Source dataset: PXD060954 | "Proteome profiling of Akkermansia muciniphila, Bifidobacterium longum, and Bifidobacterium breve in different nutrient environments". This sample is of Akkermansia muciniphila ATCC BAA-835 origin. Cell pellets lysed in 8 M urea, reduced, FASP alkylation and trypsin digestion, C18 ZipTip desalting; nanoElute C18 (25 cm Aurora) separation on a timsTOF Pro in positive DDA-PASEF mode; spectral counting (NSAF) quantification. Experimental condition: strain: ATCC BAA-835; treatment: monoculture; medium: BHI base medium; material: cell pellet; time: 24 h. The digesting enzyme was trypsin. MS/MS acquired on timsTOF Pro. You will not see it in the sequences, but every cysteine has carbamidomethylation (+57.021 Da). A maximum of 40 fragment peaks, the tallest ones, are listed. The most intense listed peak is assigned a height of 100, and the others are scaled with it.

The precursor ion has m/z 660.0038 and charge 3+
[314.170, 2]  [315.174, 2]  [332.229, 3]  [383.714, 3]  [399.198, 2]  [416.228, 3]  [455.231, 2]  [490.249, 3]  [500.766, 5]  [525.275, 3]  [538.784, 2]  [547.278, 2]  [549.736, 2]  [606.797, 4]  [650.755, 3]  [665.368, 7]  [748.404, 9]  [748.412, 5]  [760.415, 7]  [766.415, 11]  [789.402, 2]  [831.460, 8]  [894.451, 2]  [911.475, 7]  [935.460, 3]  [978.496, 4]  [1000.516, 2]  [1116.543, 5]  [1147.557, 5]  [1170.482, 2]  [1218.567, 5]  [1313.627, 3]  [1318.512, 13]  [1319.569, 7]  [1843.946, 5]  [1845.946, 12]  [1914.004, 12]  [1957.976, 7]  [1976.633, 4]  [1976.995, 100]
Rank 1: NRPSPLTYAM[+15.9949]AVDVDGKK (confidence 0.90)
Modifications: oxidation on M10
Formula: C85H140N24O28S
Share of listed intensity explained: 33%
Backbone bonds with an ion: 8 of 17
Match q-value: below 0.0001
From protein: Redoxin domain protein (Amuc_0260, B2UMF4)
Location: 123-140
Precursor neutral mass: 1976.990 Da
Annotation:
ion	m/z
y(3)	332.229
y(7)	760.415
y(8)	831.460
y(8) 2+	416.228
y(9)	978.496
y(10) 2+	525.275
y(11) 2+	606.797
y(12)	1313.627
b(4)	455.231
b(6)	665.368
b(7)	766.415
b(7) 2+	383.714
b(9)	1000.516
b(9) 2+	500.766
b(10)	1147.557
y(17)-H2O	1845.946
b(7)-H2O	748.412
b(8)-H2O	911.475
int(VDV)	314.170